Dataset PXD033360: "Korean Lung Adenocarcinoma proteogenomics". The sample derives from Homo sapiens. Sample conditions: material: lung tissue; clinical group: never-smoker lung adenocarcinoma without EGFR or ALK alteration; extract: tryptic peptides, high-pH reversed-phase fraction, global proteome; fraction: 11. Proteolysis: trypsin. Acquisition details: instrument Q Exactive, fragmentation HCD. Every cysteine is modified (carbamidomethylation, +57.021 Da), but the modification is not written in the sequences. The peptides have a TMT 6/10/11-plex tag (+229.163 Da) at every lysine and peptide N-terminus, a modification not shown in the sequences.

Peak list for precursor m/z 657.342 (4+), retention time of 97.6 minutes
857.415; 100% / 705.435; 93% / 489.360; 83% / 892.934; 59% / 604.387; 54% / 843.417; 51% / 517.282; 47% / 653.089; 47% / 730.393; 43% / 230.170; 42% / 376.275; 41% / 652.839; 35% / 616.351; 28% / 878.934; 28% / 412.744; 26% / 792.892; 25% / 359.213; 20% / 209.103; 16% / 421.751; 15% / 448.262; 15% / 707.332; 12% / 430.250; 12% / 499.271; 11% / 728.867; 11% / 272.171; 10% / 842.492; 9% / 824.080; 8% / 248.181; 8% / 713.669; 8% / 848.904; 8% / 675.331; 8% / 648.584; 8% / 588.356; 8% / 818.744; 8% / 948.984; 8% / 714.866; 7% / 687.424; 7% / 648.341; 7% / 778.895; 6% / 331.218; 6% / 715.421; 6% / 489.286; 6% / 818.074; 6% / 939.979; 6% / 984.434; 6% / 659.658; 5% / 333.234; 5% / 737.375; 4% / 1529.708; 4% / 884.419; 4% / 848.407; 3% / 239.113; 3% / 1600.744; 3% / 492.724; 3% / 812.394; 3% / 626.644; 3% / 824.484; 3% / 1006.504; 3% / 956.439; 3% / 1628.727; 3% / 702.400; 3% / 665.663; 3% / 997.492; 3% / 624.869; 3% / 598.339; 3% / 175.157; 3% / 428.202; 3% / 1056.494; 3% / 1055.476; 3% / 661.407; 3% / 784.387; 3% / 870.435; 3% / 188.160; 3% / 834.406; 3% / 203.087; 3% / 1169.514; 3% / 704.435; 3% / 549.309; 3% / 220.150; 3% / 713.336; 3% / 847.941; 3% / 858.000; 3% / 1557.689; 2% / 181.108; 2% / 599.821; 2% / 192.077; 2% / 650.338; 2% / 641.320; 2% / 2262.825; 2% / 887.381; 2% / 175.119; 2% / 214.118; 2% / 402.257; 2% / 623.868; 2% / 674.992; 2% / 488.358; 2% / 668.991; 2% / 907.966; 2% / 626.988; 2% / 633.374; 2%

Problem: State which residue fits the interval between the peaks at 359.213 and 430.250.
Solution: The gap equals 71.037 and corresponds to alanine (A), which has a residue mass of 71.037.

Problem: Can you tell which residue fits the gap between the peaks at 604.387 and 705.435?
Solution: The gap is 101.048, which matches threonine (T), residue mass 101.048.

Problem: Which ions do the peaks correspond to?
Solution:
- 181.11: internal AH-28
- 209.10: internal AH
- 214.12: internal VN
- 230.17: whole tag
- 239.11: internal HT
- 331.22: a1
- 359.21: b1
- 376.28: y1
- 402.26: a2
- 412.74: y5-18^2
- 421.75: y5^2
- 430.25: b2
- 448.26: y6-18^2
- 489.29: a3
- 489.36: y2
- 499.27: b3-18
- 517.28: b3
- 588.36: a4
- 598.34: b4-18
- 599.82: b10^2
- 604.39: y3
- 616.35: b4
- 650.34: y9^2
- 652.84: prec-18^4
- 653.09: prec-17^4
- 674.99: b17^3
- 687.42: y4-18
- 702.40: a5
- 705.44: y4
- 713.34: b18^3
- 714.87: y10^2
- 728.87: b12^2
- 730.39: b5
- 784.39: b13-17^2
- 792.89: b13^2
- 824.48: y5-18
- 842.49: y5
- 847.94: y13-18^2
- 848.41: b14-18^2
- 848.90: b14-17^2
- 857.42: b14^2
- 884.42: b15-17^2
- 892.93: b15^2
- 939.98: y15-18^2
- 948.98: y15^2
- 997.49: y16-17^2

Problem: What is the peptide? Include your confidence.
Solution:
1. EASVNPSGAREEQEAHTDLK: 99%

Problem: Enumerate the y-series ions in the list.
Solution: y1, y2, y3, y4, y5, y9, y10 and y15.